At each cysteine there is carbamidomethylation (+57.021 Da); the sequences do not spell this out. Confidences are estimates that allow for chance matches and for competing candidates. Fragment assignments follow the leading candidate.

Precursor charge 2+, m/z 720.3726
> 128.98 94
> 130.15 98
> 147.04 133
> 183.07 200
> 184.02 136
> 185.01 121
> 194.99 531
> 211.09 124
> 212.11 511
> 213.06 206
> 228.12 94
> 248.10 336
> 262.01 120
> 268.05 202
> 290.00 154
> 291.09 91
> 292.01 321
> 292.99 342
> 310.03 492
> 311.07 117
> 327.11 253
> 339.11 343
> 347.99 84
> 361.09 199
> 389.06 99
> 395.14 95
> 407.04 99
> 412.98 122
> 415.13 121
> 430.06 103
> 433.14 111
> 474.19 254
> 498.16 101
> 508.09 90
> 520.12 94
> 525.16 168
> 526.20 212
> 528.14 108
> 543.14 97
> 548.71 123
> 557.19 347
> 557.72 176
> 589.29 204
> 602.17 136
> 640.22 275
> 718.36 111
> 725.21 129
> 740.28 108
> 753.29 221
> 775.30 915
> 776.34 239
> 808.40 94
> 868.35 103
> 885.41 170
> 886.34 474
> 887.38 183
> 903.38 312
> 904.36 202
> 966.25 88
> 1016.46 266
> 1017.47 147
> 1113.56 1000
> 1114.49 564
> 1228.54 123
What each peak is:
| m/z | ion |
|---|---|
| 147.04 | y1 |
| 248.10 | y2 |
| 361.09 | y3 |
| 474.19 | y4 |
| 589.29 | y5 |
| 718.36 | y6 |
| 775.30 | y7 |
| 903.38 | y8 |
| 1016.46 | y9 |
| 1113.56 | y10 |
| 557.19 | y10(2+) |
| 1228.54 | y11 |
| 212.11 | b2 |
| 327.11 | b3 |
| 966.25 | b9 |
| 128.98 | y1-H2O |
| 885.41 | y8-H2O |
| 194.99 | b2-NH3 |
| 310.03 | b3-NH3 |
| 407.04 | b4-NH3 |
| 520.12 | b5-NH3 |
| 776.34 | y7+i |
| 904.36 | y8+i |
| 1017.47 | y9+i |
| 1114.49 | y10+i |
Best match: NPDPLQGEDLLTK (firm, 99%)
Mods: none | Formula: C62H102N16O23 | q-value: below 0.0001 | From protein: Transcriptional regulator AbrB (Tery_1859, Q114F9) | Protein's organism: Trichodesmium erythraeum | Order not fixed by the main ion series: N1-P2

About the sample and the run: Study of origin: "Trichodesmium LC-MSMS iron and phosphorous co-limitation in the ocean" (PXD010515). Biological source: Trichodesmium erythraeum IMS101. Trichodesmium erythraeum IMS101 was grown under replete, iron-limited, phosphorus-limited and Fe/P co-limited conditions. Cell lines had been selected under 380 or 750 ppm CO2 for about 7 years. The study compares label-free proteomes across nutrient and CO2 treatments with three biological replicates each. Experimental condition: strain: IMS101. The proteins were cleaved with trypsin. Instrument | Orbitrap Fusion. Fragment m/z values are accurate only to about 0.5.